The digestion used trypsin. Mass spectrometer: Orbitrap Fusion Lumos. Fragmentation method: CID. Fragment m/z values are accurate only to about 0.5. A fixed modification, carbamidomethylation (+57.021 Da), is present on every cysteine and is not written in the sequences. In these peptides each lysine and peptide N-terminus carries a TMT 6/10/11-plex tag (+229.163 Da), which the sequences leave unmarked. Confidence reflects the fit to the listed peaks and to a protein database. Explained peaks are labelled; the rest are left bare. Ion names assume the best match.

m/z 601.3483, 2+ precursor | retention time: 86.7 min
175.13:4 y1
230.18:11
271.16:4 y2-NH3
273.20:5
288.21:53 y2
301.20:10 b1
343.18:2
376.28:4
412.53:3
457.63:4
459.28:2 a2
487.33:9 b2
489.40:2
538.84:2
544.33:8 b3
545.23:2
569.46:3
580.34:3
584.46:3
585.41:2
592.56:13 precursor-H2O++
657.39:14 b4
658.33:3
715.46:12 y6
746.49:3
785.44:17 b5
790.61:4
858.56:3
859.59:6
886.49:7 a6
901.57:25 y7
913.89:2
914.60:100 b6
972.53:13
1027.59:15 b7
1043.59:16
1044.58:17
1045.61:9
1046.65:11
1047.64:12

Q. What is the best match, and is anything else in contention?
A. AWGLQEIR [0.99]